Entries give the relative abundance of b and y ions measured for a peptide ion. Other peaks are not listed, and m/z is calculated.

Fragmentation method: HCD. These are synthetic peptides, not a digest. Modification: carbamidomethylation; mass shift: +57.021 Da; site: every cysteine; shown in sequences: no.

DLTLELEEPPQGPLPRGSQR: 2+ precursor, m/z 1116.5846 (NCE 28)
645.357 -> 999 y12++
1059.071 -> 517 y19++
709.879 -> 215 y13++
830.942 -> 167 y15++
1289.707 -> 76 y12+
175.119 -> 53 y1+
943.462 -> 39 b8+
572.293 -> 39 b5+
814.419 -> 31 b7+
447.231 -> 27 y4+
685.377 -> 15 b6+
330.166 -> 14 b3+
1002.529 -> 13 y18++
952.005 -> 13 y17++
700.385 -> 11 y6+

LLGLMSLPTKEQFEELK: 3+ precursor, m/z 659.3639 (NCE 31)
875.458 -> 999 y15++
790.405 -> 453 y13++
1248.647 -> 374 y10+
227.175 -> 350 b2+
624.827 -> 344 y10++
932.000 -> 254 y16++
284.197 -> 217 b3+
147.113 -> 151 y1+
724.885 -> 147 y12++
260.197 -> 117 y2+
922.452 -> 80 y7+
846.948 -> 72 y14++
681.369 -> 34 y11++
793.409 -> 33 y6+
389.239 -> 26 y3+
665.350 -> 26 y5+
397.281 -> 22 b4+

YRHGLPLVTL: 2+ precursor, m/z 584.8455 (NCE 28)
936.541 -> 999 b8+
419.240 -> 972 b7++
468.774 -> 873 b8++
627.336 -> 866 b5+
233.150 -> 821 y2+
837.473 -> 753 b7+
362.698 -> 512 b6++
519.298 -> 439 b9++
542.355 -> 195 y5+
132.102 -> 82 y1+
314.172 -> 77 b5++
1037.589 -> 64 b9+
332.218 -> 57 y3+
320.172 -> 51 b2+
514.252 -> 37 b4+
457.231 -> 33 b3+
849.519 -> 23 y8+
724.389 -> 20 b6+
655.439 -> 7 y6+

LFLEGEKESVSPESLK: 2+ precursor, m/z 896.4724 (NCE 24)
766.396 -> 999 y14++
1289.658 -> 437 y12+
573.324 -> 405 y5+
660.356 -> 370 y6+
975.499 -> 337 y9+
1418.701 -> 327 y13+
839.930 -> 324 y15++
709.854 -> 314 y13++
1132.589 -> 309 b10+
1103.594 -> 295 y10+
1219.620 -> 281 b11+
347.229 -> 269 y3+
261.160 -> 268 b2+
766.878 -> 255 b14++
147.113 -> 254 y1+
846.457 -> 248 y8+
946.488 -> 210 b8+
503.286 -> 186 b4+
689.350 -> 162 b6+
1445.716 -> 146 b13+
1531.785 -> 143 y14+
1645.832 -> 136 b15+
645.333 -> 132 y12++
817.445 -> 124 b7+
759.425 -> 116 y7+
260.197 -> 92 y2+
374.244 -> 91 b3+

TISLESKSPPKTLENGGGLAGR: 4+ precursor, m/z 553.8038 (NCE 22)
666.692 -> 999 y20+++
661.025 -> 109 b20+++
215.139 -> 107 b2+
303.178 -> 86 y3+
898.973 -> 48 b18++
456.253 -> 30 y14+++
473.283 -> 29 y5+
530.305 -> 28 y6+
599.987 -> 27 y18+++
727.392 -> 23 y15++
635.349 -> 21 y13++
635.356 -> 21 b12++
561.637 -> 21 b16+++
232.140 -> 20 y2+
637.681 -> 20 y19+++
587.326 -> 20 y7+
899.476 -> 18 y18++
599.651 -> 18 b18+++
756.419 -> 17 b14++
556.972 -> 17 y17+++
416.262 -> 15 y4+
580.644 -> 14 b17+++
683.875 -> 13 y14++
208.634 -> 11 y4++
472.251 -> 11 y10++
472.258 -> 11 b9++
542.630 -> 9 b15+++
265.656 -> 9 y6++
637.346 -> 9 b19+++
351.188 -> 7 y8++